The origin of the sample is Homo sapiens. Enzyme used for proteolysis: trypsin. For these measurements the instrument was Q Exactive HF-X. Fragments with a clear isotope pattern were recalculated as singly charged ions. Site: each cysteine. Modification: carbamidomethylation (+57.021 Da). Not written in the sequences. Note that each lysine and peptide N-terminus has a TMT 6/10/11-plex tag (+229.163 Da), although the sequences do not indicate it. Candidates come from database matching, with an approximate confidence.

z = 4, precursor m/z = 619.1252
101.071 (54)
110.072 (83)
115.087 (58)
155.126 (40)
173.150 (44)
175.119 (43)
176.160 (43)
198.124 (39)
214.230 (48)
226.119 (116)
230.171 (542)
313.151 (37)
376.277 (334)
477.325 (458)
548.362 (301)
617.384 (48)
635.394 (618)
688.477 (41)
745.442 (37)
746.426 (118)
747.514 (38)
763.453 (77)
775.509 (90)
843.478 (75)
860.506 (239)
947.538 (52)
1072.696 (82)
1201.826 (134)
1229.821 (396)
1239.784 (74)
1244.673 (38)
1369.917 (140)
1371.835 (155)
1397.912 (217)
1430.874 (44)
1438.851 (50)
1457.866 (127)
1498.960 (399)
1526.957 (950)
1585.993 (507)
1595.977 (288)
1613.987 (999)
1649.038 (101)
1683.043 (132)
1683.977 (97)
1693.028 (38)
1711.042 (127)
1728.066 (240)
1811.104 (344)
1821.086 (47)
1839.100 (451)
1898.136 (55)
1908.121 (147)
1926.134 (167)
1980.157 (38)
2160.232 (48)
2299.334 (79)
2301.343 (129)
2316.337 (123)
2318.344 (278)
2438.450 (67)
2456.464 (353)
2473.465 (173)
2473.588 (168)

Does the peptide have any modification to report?
Modifications to report: none.

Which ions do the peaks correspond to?
376.277 (y1), 477.325 (y2), 548.362 (y3), 635.394 (y4), 763.453 (y5), 860.506 (y6), 947.538 (y7), 1244.673 (y10), 688.477 (b2), 775.509 (b3), 1229.821 (b5), 1397.912 (b7), 1526.957 (b8), 1613.987 (b9), 1711.042 (b10), 1839.100 (b11), 1926.134 (b12), 617.384 (y4-18), 745.442 (y5-18), 746.426 (y5-17), 843.478 (y6-17), 1595.977 (b9-18), 1693.028 (b10-18), 1821.086 (b11-18), 1908.121 (b12-18), 1980.157 (b13-17), 747.514 (a3), 1201.826 (a5), 1369.917 (a7), 1498.960 (a8), 1585.993 (a9), 1683.043 (a10), 1811.104 (a11), 1898.136 (a12), 198.124 (int. PQ-28), 226.119 (int. PQ), 313.151 (int. SPQ), 101.071 (imm Q), 230.171 (cleaved tag)

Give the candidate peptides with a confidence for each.
TKSPKPAESPQSATK [almost certain]

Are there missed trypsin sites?
Yes, 1; the enzyme did not cut after K2.

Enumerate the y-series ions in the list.
y1, y2, y3, y4, y5, y6, y7 and y10.

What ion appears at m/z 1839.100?
What appears at m/z 1839.100 is b11, namely the first 11 residues (TKSPKPAESPQ), charge 1+.

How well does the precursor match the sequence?
theoretical_mz=619.1254; error=-0.3 ppm.